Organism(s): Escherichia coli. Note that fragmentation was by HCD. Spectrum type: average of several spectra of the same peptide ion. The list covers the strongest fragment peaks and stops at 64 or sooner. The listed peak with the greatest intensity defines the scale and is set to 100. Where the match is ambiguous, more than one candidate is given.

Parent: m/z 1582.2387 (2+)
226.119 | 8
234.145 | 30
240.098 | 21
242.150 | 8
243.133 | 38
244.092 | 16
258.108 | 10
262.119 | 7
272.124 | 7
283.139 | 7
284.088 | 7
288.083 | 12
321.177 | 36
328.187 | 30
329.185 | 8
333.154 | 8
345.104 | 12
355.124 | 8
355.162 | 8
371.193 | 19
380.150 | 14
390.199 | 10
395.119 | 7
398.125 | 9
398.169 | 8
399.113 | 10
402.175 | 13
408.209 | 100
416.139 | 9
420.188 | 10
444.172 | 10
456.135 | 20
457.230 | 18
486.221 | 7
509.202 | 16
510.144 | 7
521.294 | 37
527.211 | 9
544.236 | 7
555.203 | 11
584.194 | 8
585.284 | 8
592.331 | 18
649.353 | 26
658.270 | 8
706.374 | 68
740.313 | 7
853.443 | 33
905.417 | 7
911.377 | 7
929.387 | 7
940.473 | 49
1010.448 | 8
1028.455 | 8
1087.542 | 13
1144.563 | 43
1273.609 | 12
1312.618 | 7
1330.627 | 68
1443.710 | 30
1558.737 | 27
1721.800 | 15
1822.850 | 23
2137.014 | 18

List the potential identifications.
DVLEQNGDGVGGSITYDIGEGFSFGGAISSSK (99%)

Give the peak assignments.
{"y4": 408.209, "y14": 1330.627, "y8": 706.374, "y10": 940.473, "y12": 1144.563, "int. LE": 243.133, "y5": 521.294, "y3": 321.177, "y9": 853.443, "b3": 328.187, "y2": 234.145, "y15": 1443.710, "y16": 1558.737, "y7": 649.353, "y18": 1822.850, "int. EQ-H2O": 240.098, "int. LEQ": 371.193, "y6": 592.331, "y22": 2137.014, "b4": 457.230, "int. GEG": 244.092, "y17": 1721.800, "int. TYD": 380.150, "y11": 1087.542, "y13": 1273.609, "int. EQ": 258.108, "y4-H2O": 390.199, "int. GAI": 242.150, "int. GAIS": 329.185, "b5": 585.284, "int. FGGA": 333.154, "b10-NH3": 1010.448, "y14-H2O": 1312.618, "int. FGG": 262.119, "b9-NH3": 911.377, "int. DGV": 272.124}

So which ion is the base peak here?
Ion: y4. m/z: 408.209. Corresponds to the last 4 residues (SSSK), charge 1+.

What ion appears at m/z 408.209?
The ion at m/z 408.209 is y4, corresponding to the last 4 residues (SSSK), charge 1+.